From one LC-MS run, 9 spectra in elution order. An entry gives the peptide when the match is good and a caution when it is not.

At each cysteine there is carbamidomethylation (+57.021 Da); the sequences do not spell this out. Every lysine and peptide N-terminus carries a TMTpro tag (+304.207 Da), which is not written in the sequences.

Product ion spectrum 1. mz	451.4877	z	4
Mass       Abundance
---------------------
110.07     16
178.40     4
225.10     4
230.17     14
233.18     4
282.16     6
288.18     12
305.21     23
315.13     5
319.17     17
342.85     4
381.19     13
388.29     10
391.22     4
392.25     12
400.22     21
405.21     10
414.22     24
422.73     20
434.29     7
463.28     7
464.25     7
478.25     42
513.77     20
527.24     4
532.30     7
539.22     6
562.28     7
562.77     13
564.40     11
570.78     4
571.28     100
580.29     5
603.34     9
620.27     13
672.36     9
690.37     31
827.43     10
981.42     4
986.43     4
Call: SAS[+79.9663]ASHQADIK
Confidence: 75%
Other candidates: SASAS[+79.9663]HQADIK (confidence 20%)
Neutral mass: 1801.922 Da
Peak assignments for the first candidate: b9-H3PO4++ (571.28); b7-H3PO4++ (478.25); b5-H3PO4 (690.37); b6-H3PO4++ (414.22); intact tag (305.21); b8-H3PO4++ (513.77); immonium H (110.07); b9++ (620.27); b1 (392.25); y2 (564.40); b6-H3PO4 (827.43); b4-H3PO4 (603.34); y1-NH3 (434.29); b3-H3PO4 (532.30); b2 (463.28); int(QAD) (315.13); int(SH) (225.10); b7++ (527.24)

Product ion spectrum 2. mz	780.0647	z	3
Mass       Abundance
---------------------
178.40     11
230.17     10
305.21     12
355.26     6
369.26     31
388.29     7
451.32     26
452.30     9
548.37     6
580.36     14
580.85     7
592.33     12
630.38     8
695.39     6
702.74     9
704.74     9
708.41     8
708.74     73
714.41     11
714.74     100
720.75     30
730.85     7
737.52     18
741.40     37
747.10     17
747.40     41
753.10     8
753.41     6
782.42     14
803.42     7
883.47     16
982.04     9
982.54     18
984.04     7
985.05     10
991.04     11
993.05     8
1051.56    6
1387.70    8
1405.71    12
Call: KPS[+79.9663]TSS[+79.9663]VTSDEK
Confidence: 75%
Other candidates: KPS[+79.9663]TS[+79.9663]SVTSDEK (confidence 15%); KPS[+79.9663]T[+79.9663]SSVTSDEK (confidence 5%)
Neutral mass: 2337.172 Da
Peak assignments for the first candidate: precursor-H3PO4+++ (747.40); b1++ (369.26); y1 (451.32); y6 (982.54); b1 (737.52); y5 (883.47); y2 (580.36); y4 (782.42); intact tag (305.21); b3-H3PO4++ (452.30); y3 (695.39); y7-H3PO4 (1051.56)

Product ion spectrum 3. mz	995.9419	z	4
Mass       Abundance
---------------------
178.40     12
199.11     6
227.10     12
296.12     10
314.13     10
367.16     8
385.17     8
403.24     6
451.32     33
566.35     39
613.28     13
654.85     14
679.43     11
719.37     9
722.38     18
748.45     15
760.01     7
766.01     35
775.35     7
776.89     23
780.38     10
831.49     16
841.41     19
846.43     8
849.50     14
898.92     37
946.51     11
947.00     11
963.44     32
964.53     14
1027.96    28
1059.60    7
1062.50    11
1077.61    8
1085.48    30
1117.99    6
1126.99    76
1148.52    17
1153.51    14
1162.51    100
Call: GARPPAAGPGGDEDEDEEDT[+79.9663]APESALDTS[+79.9663]LDK
Confidence: 95%
Formula: C146[13C]14H254N38[15N]4O71P2; Monoisotopic mass: 3979.7382 Da; Neutral mass: 3979.738 Da
Peak assignments: b21-H3PO4++ (1162.51); b20-H3PO4++ (1126.99); y2 (566.35); b16++ (898.92); y1 (451.32); b17++ (963.44); b19++ (1085.48); b18++ (1027.96); b14++ (776.89); b15++ (841.41); y4-H3PO4 (748.45); y5-H3PO4 (849.50); b12++ (654.85); y6-H3PO4 (964.53); int(PESALD) (613.28); int(PE) (227.10); y3 (679.43); y6 (1062.50); int(PES-H2O) (296.12); y11++ (780.38); int(PES) (314.13); b13++ (719.37); int(APES) (385.17); y4 (846.43); y7-H3PO4 (1077.61); int(PE-CO) (199.11)

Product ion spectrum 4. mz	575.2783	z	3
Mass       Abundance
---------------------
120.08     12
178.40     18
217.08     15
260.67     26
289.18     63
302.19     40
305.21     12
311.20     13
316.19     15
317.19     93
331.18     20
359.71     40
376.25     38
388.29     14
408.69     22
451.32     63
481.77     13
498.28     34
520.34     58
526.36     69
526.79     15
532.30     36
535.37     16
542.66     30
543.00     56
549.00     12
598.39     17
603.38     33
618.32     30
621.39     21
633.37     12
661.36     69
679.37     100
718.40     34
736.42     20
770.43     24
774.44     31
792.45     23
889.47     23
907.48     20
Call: ASS[+79.9663]FLDTS[+79.9663]K
Confidence: 75%
Other candidates: AS[+79.9663]SFLDTS[+79.9663]K (confidence 20%)
Neutral mass: 1722.813 Da
Peak assignments for the first candidate: b4-H3PO4 (679.37); y1 (451.32); y2-H3PO4 (520.34); b1 (376.25); b3-H3PO4 (532.30); y2 (618.32); y2-H3PO4++ (260.67); b5-H3PO4 (792.45); y4-H2O++ (408.69); y3-H3PO4 (621.39); b6-H3PO4 (907.48); y4-H3PO4 (736.42); y3-H3PO4++ (311.20); immonium F (120.08); intact tag (305.21)

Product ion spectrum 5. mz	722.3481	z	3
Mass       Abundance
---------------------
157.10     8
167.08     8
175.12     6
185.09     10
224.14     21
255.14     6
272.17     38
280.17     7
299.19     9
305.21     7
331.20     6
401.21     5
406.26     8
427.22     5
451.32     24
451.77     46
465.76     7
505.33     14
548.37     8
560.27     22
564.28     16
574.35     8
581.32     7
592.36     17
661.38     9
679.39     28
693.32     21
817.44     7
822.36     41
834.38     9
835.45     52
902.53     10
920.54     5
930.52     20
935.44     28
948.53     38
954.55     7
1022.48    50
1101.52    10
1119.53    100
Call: TVSSS[+79.9663]SLPSLEEYEPR
Confidence: 50%
Other candidates: TVSSSS[+79.9663]LPSLEEYEPR (confidence 45%); TVSS[+79.9663]SSLPSLEEYEPR (confidence 5%)
Neutral mass: 2164.022 Da
Peak assignments for the first candidate: y9 (1119.53); b6-H3PO4 (835.45); y8 (1022.48); y6 (822.36); y2 (272.17); b7-H3PO4 (948.53); b4 (679.39); y7 (935.44); y9++ (560.27); y5 (693.32); b3 (592.36); y4 (564.28); b2 (505.33); y9-H2O (1101.52); int(PS) (185.09); b4-H2O (661.38); b3-H2O (574.35); int(PS-CO) (157.10); b1 (406.26); int(PS-H2O) (167.08); intact tag (305.21); y2-NH3 (255.14); y1 (175.12); y3 (401.21); int(PSLE) (427.22)

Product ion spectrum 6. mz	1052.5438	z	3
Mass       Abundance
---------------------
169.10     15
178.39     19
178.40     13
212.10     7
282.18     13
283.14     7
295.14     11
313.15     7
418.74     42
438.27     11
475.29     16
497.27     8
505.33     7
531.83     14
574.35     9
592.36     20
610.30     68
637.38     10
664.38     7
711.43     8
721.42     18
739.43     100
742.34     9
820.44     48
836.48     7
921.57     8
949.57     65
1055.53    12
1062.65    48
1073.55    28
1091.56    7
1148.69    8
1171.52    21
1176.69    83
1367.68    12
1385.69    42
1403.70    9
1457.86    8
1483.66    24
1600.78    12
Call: SLSFPILNPALSQPSQPSS[+79.9663]PLPGSHGR
Confidence: 80%
Other candidates: SLSFPILNPALSQPSQPS[+79.9663]SPLPGSHGR (confidence 5%)
Neutral mass: 3154.610 Da
Peak assignments for the first candidate: b4 (739.43); b8 (1176.69); y6 (610.30); b6 (949.57); b7 (1062.65); y8 (820.44); y14-H3PO4 (1385.69); y11-H3PO4 (1073.55); y14 (1483.66); y11 (1171.52); b3 (592.36); b4-H2O (721.42); int(PA) (169.10); int(PAL) (282.18); y16-H3PO4 (1600.78); int(PILN) (438.27); int(SQP-H2O) (295.14); y14++ (742.34); b3-H2O (574.35); a8 (1148.69); int(PALSQ) (497.27); b11 (1457.86); a6 (921.57); a4 (711.43); int(NPA) (283.14); b2 (505.33); int(NP) (212.10); int(SQP) (313.15); b5 (836.48)

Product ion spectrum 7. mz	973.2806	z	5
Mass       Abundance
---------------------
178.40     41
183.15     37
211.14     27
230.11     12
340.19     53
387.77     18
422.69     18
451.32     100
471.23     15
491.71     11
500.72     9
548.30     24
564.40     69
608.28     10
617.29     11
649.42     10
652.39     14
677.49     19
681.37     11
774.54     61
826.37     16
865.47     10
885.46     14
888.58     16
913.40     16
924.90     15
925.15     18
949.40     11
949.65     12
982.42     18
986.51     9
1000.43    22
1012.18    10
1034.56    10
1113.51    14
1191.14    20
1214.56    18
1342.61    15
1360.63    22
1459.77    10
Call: SSS[+79.9663]PTS[+79.9663]SLTQPIEMPTLSSSPTEERPTVGPGQQDNPLLK
Confidence: 30%
Other candidates: SSS[+79.9663]PT[+79.9663]SSLTQPIEMPTLSSSPTEERPTVGPGQQDNPLLK (confidence 15%); SSS[+79.9663]PTSS[+79.9663]LTQPIEMPTLSSSPTEERPTVGPGQQDNPLLK (confidence 15%); SS[+79.9663]SPTS[+79.9663]SLTQPIEMPTLSSSPTEERPTVGPGQQDNPLLK (confidence 10%)
Neutral mass: 4861.367 Da
Peak assignments for the first candidate: y1 (451.32); y2 (564.40); y4 (774.54); int(PIE) (340.19); int(PI-CO) (183.15); int(PI) (211.14); b3-H3PO4 (548.30); b7-H3PO4 (1000.43); y3 (677.49); b9-H3PO4 (1214.56); y4++ (387.77); b5-H2O (826.37); y5 (888.58); b6-H3PO4 (913.40); b10-H3PO4 (1342.61); int(PIEM) (471.23); b8-H3PO4 (1113.51); int(TQ) (230.11)

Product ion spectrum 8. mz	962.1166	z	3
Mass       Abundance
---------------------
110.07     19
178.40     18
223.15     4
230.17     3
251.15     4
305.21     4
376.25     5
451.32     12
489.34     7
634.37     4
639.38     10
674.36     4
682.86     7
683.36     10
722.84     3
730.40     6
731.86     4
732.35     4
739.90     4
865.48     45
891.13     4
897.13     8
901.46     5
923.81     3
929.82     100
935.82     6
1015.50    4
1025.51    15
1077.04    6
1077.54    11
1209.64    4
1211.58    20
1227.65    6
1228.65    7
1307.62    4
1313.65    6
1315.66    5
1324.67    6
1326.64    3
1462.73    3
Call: AIGS[+79.9663]DTS[+79.9663]DIVHIWCPEGMK
Confidence: 65%
Other candidates: AIGS[+79.9663]DT[+79.9663]SDIVHIWCPEGMK (confidence 20%); AIGSDT[+79.9663]S[+79.9663]DIVHIWCPEGMK (confidence 10%)
Neutral mass: 2883.328 Da
Peak assignments for the first candidate: y5 (865.48); y7 (1211.58); immonium H (110.07); y6 (1025.51); y1 (451.32); y3 (639.38); b2 (489.34); y8 (1324.67); b5-H3PO4 (730.40); b1 (376.25); intact tag (305.21)

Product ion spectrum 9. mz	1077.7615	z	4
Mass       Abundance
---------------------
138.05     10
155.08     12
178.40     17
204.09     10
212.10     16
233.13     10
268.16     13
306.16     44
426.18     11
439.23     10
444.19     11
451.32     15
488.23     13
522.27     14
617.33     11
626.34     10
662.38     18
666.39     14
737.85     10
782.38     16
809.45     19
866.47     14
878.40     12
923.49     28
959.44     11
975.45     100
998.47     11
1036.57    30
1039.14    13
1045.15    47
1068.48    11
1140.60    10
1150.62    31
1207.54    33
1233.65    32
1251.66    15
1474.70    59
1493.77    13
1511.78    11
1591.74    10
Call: QTQFGGLNTPYPGGLNT[+79.9663]PYPGGMTPGLMTPGTGELDMR
Confidence: 75%
Other candidates: QTQFGGLNT[+79.9663]PYPGGLNTPYPGGMTPGLMTPGTGELDMR (confidence 5%); QTQFGGLNTPYPGGLNTPYPGGMT[+79.9663]PGLMTPGTGELDMR (confidence 5%)
Neutral mass: 4307.017 Da
Peak assignments for the first candidate: y9 (975.45); y14 (1474.70); y2 (306.16); y11 (1207.54); b9-H2O (1233.65); b8 (1150.62); b7 (1036.57); b6 (923.49); b4 (809.45); b3 (662.38); int(PGG) (212.10); b9 (1251.66); b5 (866.47); int(PGL) (268.16); b11-H2O (1493.77); y9++ (488.23); y8 (878.40); int(PG) (155.08); b11 (1511.78); y19++ (959.44); int(PGGMT) (444.19); y14++ (737.85); int(PGGLN) (439.23)

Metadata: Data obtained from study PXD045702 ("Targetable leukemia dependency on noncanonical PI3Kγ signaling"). Organism of origin: Homo sapiens. Proteins were proteolysed with trypsin. Data were collected with HCD fragmentation on Orbitrap Fusion Lumos.